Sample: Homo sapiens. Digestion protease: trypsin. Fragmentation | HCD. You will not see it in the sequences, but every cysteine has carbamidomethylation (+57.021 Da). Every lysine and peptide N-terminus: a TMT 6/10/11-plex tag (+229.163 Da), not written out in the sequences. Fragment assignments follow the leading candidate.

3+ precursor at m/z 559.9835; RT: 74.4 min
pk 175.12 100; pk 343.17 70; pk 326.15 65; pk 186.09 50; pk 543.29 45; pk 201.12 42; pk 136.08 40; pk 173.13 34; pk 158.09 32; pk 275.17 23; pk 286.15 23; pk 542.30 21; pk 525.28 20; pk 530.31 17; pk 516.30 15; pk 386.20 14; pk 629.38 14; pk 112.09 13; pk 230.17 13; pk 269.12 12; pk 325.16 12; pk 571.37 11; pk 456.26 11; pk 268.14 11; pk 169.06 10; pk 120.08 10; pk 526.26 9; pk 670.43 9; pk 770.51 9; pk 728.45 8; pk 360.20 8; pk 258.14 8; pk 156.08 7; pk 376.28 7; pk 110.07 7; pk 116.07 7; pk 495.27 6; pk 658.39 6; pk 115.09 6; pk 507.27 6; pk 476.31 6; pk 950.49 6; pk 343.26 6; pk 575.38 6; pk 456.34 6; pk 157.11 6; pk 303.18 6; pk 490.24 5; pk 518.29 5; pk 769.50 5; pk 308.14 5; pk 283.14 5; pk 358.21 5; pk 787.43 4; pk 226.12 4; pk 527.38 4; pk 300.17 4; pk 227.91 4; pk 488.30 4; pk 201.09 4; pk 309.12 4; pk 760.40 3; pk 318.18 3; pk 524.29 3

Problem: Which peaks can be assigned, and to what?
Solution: 175.12 [y1]; 658.39 [y6]; 787.43 [y7]; 950.49 [y8]; 525.28 [y9²⁺]; 516.30 [b3]; 629.38 [b4]; 728.45 [b5]; 157.11 [y1-H2O]; 158.09 [y1-NH3]; 488.30 [a3]; 112.09 [imm R-NH3]; 136.08 [imm Y]; 230.17 [whole tag]

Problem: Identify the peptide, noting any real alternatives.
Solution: ANTLVYEAELLGR
Conf.: confident

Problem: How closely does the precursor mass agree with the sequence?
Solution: Theory gives m/z 559.9840; the error is then -0.8 ppm.

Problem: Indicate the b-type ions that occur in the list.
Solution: b3, b4 and b5.

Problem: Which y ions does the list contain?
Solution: y1, y6, y7, y8 and y9.

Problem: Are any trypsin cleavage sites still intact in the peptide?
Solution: No, none.